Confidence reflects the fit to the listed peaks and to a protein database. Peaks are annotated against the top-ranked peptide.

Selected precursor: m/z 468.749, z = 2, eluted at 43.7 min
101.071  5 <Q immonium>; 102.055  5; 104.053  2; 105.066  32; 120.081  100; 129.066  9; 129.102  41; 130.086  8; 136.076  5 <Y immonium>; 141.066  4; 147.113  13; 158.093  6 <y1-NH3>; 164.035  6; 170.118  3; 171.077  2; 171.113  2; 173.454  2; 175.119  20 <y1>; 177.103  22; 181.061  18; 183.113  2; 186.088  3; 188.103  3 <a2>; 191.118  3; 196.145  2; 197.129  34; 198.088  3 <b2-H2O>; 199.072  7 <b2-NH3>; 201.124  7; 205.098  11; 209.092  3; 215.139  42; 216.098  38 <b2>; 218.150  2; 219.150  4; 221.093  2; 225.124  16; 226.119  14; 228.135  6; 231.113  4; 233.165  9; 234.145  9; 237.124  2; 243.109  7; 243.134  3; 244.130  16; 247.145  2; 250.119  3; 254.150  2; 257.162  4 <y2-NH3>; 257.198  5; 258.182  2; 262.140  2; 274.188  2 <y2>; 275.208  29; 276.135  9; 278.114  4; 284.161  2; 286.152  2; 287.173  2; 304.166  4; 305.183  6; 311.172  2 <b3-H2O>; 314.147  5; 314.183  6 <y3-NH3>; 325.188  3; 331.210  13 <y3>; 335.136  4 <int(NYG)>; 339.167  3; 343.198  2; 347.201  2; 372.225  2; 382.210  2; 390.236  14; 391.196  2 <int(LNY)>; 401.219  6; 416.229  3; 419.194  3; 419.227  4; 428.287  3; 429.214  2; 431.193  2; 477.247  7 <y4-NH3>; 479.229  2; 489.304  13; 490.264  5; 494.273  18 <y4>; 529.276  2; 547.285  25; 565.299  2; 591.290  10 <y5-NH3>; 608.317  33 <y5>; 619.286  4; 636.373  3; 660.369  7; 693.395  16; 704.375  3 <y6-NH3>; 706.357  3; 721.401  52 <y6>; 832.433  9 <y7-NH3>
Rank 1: SQLNYGVR - 99%
Theoretical neutral mass: 935.4825 Da
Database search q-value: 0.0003
Precursor neutral mass: 935.483 Da
Order not shown by the fragments: S1-Q2
Likely interfering peptide: ELGFVDKK, 2+, precursor 468.26. Ions: y1 147.113, b2 243.134, y2 275.208, y3 390.236, y4 489.304, y5 636.373, y6 693.395

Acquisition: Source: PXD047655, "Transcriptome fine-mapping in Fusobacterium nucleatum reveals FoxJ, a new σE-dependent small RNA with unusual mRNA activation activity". Derived from Fusobacterium nucleatum subsp. nucleatum ATCC 23726. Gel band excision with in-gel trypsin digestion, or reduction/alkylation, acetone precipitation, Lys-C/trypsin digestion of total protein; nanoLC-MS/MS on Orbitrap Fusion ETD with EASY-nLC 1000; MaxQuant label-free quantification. The sample: strain: ATCC 23726; material: cells; genome: NZ_CP028109.1. Protease: trypsin. Precursors were fragmented using HCD; instrument: Orbitrap Fusion.